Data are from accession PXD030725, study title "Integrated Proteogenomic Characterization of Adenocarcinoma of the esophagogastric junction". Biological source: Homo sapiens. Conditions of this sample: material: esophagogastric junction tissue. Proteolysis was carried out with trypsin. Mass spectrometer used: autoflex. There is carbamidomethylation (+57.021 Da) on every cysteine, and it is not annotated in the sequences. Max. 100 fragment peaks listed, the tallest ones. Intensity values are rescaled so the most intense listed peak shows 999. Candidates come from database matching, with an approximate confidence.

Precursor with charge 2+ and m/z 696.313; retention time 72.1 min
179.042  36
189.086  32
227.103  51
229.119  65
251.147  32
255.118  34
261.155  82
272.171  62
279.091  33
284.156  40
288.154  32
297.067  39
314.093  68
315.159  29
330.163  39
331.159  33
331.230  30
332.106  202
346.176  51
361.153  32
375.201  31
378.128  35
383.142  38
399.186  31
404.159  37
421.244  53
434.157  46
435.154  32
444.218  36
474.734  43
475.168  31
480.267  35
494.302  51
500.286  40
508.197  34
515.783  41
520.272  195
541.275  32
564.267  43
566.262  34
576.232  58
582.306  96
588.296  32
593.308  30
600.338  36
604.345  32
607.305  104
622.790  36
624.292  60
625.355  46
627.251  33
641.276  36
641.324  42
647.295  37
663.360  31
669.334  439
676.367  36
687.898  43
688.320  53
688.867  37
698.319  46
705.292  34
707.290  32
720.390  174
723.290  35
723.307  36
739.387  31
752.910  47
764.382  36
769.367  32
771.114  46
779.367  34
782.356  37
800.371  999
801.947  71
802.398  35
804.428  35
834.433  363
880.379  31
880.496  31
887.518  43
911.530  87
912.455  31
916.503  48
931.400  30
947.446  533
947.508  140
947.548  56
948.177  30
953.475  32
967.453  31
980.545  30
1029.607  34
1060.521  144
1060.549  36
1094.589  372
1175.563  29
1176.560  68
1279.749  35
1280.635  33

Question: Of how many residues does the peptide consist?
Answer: Residue count: 11.

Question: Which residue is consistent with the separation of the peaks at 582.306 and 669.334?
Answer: The gap equals 87.028 and corresponds to serine (S), which has a residue mass of 87.032.

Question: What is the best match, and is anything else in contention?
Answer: ESDLFMSYFPR
Assignment confidence: secure, 99%

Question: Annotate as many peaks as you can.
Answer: 189.086 is a(2), 272.171 is y(2), 314.093 is b(3)-H2O, 332.106 is b(3), 582.306 is y(4), 622.790 is y(10)-H2O 2+, 669.334 is y(5), 705.292 is b(6)-H2O, 723.307 is b(6), 782.356 is y(6)-H2O, 800.371 is y(6), 947.446 is y(7), 1060.521 is y(8), 1175.563 is y(9)

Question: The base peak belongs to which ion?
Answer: m/z: 800.371 | Ion: y(6) | Description: the last 6 residues (MSYFPR), charge 1+

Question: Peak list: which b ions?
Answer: b3 and b6.

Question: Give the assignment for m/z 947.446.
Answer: The peak at m/z 947.446 is the ion y(7), which here means the last 7 residues (FMSYFPR), charge 1+.

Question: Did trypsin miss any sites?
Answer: Count: 0.